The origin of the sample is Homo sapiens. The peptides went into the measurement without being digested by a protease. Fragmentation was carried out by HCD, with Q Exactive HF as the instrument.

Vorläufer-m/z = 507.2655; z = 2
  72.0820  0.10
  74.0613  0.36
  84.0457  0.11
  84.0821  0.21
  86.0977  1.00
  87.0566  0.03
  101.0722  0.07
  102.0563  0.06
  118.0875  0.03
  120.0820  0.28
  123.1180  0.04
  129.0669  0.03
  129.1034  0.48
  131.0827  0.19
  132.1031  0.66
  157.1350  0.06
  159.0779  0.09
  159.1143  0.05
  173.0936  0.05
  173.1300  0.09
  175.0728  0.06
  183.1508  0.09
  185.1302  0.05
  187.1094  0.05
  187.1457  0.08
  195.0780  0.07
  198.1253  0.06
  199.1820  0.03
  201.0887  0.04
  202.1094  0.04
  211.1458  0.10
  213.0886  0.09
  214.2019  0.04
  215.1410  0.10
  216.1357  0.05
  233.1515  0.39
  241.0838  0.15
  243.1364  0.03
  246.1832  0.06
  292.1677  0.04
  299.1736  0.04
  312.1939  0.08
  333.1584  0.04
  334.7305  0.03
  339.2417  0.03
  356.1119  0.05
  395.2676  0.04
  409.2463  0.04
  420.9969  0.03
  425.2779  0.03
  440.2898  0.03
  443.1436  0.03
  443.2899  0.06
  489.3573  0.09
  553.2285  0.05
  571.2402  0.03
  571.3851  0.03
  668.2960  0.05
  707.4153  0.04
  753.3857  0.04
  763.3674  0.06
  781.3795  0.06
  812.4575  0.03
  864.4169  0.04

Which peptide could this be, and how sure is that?
[Gln->pyro-Glu]-QEDSKPITL, 99%

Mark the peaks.
- immonium L/I, 86.10
- y1, 132.10
- y2, 233.15
- immonium T, 74.06
- immonium K-NH3, 84.08
- b2, 241.08
- a1, 84.05
- y2-H2O, 215.14
- internal PI, 211.15
- internal PI-CO, 183.15
- a2, 213.09
- internal PIT, 312.19
- immonium Q, 101.07
- immonium E, 102.06
- b7, 781.38
- y4, 443.29
- b7-H2O, 763.37
- internal SK-H2O, 198.13
- b3, 356.11
- internal SK, 216.14
- b6, 668.30
- b5-H2O, 553.23
- a7, 753.39
- b8-H2O, 864.42
- y4-H2O, 425.28
- b4, 443.14
- internal KPI, 339.24
- internal KPIT, 440.29
- y5, 571.39
- b5, 571.24

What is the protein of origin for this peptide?
Nuclear factor 1 C-type (NFIC, P08651), residues 203 to 211.